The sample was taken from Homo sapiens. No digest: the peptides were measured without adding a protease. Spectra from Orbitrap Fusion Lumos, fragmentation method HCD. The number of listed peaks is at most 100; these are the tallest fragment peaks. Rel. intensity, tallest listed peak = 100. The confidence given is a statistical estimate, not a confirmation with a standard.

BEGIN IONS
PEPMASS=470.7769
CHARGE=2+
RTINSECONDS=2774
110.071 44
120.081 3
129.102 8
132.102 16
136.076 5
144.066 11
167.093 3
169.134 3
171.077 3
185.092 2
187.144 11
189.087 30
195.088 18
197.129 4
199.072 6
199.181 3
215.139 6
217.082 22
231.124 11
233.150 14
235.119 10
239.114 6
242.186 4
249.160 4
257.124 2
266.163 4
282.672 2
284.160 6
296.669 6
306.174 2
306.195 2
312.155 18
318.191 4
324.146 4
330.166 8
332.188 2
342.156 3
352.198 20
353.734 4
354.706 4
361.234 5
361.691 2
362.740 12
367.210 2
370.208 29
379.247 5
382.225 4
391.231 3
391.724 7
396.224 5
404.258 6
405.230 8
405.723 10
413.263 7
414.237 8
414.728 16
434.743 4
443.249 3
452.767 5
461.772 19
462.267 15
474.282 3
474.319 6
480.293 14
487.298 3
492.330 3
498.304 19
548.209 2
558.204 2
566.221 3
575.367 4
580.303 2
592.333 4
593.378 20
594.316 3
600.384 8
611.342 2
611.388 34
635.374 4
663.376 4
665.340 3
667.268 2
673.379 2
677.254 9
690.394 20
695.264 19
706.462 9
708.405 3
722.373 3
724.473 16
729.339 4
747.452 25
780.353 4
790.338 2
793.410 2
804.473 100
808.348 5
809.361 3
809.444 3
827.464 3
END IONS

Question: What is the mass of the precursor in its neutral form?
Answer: Evaluating 2 × (m/z − 1.00728) gives 939.539 Da.

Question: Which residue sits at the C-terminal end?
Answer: Leucine or isoleucine (L/I)

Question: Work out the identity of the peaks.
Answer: 110.07 = Imm-H; 611.39 = y5; 189.09 = a2; 370.21 = y3; 217.08 = b2; 352.20 = y3-H2O; 593.38 = y5-H2O; 690.39 = b6-H2O; 498.30 = y4; 461.77 = precursor-H2O²⁺; 312.16 = b3-H2O; 132.10 = y1; 724.47 = y6; 462.27 = precursor-NH3²⁺; 480.29 = y4-H2O; 233.15 = y2; 362.74 = y6²⁺; 706.46 = y6-H2O; 405.23 = b7²⁺; 330.17 = b3; 413.26 = y7²⁺; 239.11 = int. HT; 215.14 = y2-H2O; 404.26 = y7-H2O²⁺; 199.07 = b2-H2O; 379.25 = int. LKH; 396.22 = b7-H2O²⁺; 353.73 = y6-H2O²⁺; 242.19 = int. LK; 354.71 = b6²⁺; 266.16 = int. KH; 492.33 = int. ILKH; 708.41 = b6; 443.25 = b4; 306.20 = y5²⁺; 367.21 = int. KHT

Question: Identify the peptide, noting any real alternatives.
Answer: DTILKHTL [99%]
Probably co-isolated: HGFLRQAL, 2+, precursor 471.27. Ions: 195.09 = b2; 342.16 = b3; 487.30 = y4; 600.38 = y5; 611.34 = b5; 747.45 = y6; 804.47 = y7